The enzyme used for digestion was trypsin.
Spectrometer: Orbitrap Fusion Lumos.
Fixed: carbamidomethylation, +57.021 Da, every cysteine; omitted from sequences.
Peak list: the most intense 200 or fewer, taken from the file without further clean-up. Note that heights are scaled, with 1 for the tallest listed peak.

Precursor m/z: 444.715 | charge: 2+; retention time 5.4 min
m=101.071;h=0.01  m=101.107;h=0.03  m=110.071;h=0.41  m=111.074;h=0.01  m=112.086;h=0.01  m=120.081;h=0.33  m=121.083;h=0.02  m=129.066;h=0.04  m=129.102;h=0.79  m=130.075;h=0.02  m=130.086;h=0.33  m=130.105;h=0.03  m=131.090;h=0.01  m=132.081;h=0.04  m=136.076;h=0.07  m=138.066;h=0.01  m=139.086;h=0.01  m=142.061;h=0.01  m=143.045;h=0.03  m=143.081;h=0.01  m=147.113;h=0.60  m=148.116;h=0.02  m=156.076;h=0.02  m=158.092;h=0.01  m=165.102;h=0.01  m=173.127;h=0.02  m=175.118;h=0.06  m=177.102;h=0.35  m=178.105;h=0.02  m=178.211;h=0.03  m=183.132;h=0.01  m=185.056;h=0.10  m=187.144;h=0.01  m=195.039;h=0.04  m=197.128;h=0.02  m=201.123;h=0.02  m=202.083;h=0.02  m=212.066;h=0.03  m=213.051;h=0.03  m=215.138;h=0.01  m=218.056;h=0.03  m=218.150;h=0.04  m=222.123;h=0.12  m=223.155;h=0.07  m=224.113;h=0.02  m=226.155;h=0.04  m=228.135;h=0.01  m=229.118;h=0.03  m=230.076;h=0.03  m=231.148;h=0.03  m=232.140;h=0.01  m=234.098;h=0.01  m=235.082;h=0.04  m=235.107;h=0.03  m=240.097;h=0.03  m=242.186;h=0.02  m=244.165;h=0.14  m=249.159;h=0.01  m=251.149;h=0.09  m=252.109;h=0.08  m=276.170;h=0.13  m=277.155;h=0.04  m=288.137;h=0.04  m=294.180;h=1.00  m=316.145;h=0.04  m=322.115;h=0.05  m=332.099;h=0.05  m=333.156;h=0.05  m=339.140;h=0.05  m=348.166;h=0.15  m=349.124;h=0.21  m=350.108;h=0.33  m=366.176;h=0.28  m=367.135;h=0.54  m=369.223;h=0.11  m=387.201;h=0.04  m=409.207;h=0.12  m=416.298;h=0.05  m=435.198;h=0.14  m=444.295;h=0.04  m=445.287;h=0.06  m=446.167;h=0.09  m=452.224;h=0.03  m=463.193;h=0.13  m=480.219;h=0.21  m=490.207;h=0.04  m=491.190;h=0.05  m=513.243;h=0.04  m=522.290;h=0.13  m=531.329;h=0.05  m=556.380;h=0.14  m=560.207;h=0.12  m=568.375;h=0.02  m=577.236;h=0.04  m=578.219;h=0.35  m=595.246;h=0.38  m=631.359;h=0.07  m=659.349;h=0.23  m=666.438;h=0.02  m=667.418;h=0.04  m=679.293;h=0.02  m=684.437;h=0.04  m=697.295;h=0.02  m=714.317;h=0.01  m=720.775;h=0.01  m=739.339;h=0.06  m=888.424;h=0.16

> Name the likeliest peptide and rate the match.
DNHIDFK [firm]

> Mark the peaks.
ion	m/z
K immonium	101.107
H immonium	110.071
H immonium isotope	111.074
F immonium	120.081
F immonium isotope	121.083
y1-H2O	129.102
y1-NH3	130.086
y1-H2O isotope	130.105
y1-NH3 isotope	131.090
y1	147.113
y1 isotope	148.116
int ID-CO	201.123
a2	202.083
b2-H2O	212.066
b2-NH3	213.051
int HI-CO	223.155
int NH-CO	224.113
int ID	229.118
b2	230.076
int HI	251.149
int NH	252.109
y2-H2O	276.170
y2-NH3	277.155
y2	294.180
a3	339.140
b3-H2O	349.124
b3-NH3	350.108
int HID	366.176
b3	367.135
y6^2	387.201
y3	409.207
a4	452.224
b4-NH3	463.193
b4	480.219
int HIDF	513.243
y4	522.290
b5-H2O	577.236
b5-NH3	578.219
b5	595.246
y5	659.349
parent	888.424

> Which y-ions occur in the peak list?
y1, y2, y3, y4, y5 and y6.

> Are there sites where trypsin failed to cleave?
Zero missed sites.